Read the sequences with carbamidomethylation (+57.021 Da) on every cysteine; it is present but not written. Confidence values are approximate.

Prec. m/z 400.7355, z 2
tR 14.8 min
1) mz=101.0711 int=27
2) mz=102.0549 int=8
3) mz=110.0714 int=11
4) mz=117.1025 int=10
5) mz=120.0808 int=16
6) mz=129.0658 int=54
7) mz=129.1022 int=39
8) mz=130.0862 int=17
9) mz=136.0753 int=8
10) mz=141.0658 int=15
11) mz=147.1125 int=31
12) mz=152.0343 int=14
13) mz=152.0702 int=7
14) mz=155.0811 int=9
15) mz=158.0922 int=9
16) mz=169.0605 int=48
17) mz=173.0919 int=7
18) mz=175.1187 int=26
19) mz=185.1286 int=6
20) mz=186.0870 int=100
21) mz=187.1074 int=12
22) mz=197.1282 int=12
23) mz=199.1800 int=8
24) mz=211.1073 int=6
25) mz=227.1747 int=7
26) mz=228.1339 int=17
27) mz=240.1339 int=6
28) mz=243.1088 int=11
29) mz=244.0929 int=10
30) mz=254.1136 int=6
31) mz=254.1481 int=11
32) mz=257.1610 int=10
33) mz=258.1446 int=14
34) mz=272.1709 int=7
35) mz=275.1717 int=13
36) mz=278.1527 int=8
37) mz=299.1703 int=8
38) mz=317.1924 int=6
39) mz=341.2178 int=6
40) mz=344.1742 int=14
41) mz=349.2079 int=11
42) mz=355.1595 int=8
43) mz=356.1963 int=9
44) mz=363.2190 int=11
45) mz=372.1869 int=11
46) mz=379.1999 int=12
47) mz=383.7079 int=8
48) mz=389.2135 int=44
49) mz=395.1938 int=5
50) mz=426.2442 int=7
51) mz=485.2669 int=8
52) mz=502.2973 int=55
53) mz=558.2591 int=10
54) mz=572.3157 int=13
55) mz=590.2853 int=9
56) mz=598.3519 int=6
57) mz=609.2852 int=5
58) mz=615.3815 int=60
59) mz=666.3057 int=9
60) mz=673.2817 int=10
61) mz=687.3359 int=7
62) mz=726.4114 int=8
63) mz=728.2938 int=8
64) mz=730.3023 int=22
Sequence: GQILNQK (confidence 0.99)
Elemental formula: C34H61N11O11 | Monoisotopic mass: 799.4552 Da | Matched intensity: 55% | Backbone bonds with an ion: 5 of 6 | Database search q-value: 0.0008 | Taxon: Marchantia polymorpha
Ions assigned: 147.1125 -> y1, 275.1717 -> y2, 389.2135 -> y3, 502.2973 -> y4, 615.3815 -> y5, 186.0870 -> b2, 299.1703 -> b3, 129.1022 -> y1-H2O, 130.0862 -> y1-NH3, 257.1610 -> y2-H2O, 258.1446 -> y2-NH3, 372.1869 -> y3-NH3, 485.2669 -> y4-NH3, 598.3519 -> y5-NH3, 726.4114 -> y6-NH3, 169.0605 -> b2-NH3, 158.0922 -> a2, 199.1800 -> internal IL-CO, 227.1747 -> internal IL, 228.1339 -> internal LN, 243.1088 -> internal NQ, 341.2178 -> internal ILN, 101.0711 -> Q immonium
Likely also present: AGDYTM(+15.99)K, charge 2, m/z 401.18; its peaks: 129.0658 -> b2, 244.0929 -> b3, 395.1938 -> y3, 558.2591 -> y4, 673.2817 -> y5, 730.3023 -> y6

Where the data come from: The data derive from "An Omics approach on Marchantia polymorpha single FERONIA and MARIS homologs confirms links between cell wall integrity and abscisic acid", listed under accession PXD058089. The sample was sourced from Marchantia polymorpha. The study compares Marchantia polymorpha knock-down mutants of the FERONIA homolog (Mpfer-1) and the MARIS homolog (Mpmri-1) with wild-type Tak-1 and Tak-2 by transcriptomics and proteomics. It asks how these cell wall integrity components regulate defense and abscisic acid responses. Recorded for this sample: run type: fraction series; material: thallus with rhizoids; pooled conditions: Tak-1, Tak-2, Mpfer-1, Mpmri-1; extract: strong cation exchange fractionation; fraction: SCX fraction 6. The peptides come from proteins digested with trypsin. Peptides were fragmented with HCD and the spectra were recorded on Q Exactive Plus.